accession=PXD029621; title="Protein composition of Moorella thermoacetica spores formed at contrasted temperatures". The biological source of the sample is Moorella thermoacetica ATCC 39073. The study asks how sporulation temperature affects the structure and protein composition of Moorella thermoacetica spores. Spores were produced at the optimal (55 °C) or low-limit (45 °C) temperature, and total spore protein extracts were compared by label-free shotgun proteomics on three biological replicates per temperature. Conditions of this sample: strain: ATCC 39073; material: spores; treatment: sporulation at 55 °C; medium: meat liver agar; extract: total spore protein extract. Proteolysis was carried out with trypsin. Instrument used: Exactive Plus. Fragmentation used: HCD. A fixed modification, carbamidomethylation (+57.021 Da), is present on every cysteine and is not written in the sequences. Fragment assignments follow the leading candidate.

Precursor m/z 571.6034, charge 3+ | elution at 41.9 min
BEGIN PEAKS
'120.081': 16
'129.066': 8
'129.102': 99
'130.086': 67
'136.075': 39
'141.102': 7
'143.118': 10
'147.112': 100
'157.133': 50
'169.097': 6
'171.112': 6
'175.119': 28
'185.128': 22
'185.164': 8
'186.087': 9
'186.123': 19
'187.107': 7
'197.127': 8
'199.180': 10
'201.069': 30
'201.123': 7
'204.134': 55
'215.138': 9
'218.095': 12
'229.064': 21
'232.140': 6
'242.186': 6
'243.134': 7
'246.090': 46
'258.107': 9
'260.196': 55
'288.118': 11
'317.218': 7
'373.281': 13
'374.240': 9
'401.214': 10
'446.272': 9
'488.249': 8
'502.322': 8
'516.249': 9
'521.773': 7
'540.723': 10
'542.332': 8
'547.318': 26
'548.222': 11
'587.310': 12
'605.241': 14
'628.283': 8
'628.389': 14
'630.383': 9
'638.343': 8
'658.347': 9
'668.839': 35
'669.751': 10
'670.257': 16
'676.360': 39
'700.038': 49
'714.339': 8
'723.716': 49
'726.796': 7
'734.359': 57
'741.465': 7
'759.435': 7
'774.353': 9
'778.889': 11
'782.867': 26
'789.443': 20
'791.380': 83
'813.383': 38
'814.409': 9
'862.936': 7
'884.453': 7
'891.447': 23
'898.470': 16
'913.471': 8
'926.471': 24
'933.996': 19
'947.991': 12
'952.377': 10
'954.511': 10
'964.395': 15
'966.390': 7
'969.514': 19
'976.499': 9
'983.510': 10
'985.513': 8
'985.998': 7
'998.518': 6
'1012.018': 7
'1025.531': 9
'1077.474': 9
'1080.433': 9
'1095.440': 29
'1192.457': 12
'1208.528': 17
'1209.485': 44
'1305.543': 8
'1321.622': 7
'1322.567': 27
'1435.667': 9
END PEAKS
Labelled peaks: y(1) = 147.112, y(2) = 260.196, y(3) = 373.281, y(4) = 502.322, y(5) = 630.383, y(9)++ = 587.310, y(10)++ = 668.839, y(11)++ = 734.359, y(12)++ = 791.380, b(2) = 246.090, y(1)-H2O = 129.102, y(1)-NH3 = 130.086, y(2)-H2O = 242.186, y(12)-NH3++ = 782.867, b(2)-NH3 = 229.064, a(2) = 218.095, immonium Y = 136.075
Suggested sequence: MNMYREEEQEIIK
Posterior probability: 99%
Mods: none
Cleavages seen: 9 of 12
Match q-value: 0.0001
Observed mass: 1711.788 Da
Residues the ladder does not order: R5-E8
Likely co-fragmented peptide: VRQEDGQLLETTIGR, 3+, precursor 572.31. Ions: y(1) = 175.119, y(2) = 232.140, y(4) = 446.272, y(5) = 547.318, y(6) = 676.360, y(7) = 789.443, b(7) = 813.383, b(8) = 926.471